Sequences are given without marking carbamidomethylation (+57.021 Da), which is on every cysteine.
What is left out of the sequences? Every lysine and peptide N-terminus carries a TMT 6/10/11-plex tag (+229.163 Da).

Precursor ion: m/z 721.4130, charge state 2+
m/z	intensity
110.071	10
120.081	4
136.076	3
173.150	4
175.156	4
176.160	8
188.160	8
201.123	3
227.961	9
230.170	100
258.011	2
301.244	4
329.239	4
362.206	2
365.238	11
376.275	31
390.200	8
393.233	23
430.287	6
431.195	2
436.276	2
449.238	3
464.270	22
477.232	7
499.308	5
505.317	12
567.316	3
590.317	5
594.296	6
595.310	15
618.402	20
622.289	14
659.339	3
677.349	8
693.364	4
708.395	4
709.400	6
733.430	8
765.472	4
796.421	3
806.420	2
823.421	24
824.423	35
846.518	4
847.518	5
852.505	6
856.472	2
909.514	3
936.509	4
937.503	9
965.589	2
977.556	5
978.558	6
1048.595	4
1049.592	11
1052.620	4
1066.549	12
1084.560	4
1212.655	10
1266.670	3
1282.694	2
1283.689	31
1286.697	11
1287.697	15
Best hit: CSLSFLEK
Match probability: 99%
Modifications: only the fixed ones | Calculated mass: 1440.8052 Da | Mass error: +4.3 ppm | Intensity explained: 46% | Backbone bonds with an ion: 7 of 7 | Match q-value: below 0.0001 | From protein: Relative of woc, isoform C (row, A0A0B4KER0) | Position in protein: 914-921 | Observed mass: 1440.811 Da
Fragment ions: 376.275 = y1, 505.317 = y2, 618.402 = y3, 765.472 = y4, 852.505 = y5, 965.589 = y6, 1052.620 = y7, 390.200 = b1, 477.232 = b2, 590.317 = b3, 677.349 = b4, 824.423 = b5, 937.503 = b6, 1066.549 = b7, 659.339 = b4-H2O, 362.206 = a1, 449.238 = a2, 796.421 = a5, 120.081 = F immonium, 230.170 = cleaved tag

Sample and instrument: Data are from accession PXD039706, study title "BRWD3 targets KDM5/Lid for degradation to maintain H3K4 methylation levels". The origin of the sample is Drosophila melanogaster. Conditions of this sample: material: embryos; time: 18-24 h after egg laying; extract: anti-HA immunoprecipitation; mixed conditions: BRWD3-HA IP and Oregon-R control IP, 3 replicates each. Protease for the digest: trypsin. Fragmentation was carried out by HCD, with Orbitrap Fusion as the instrument.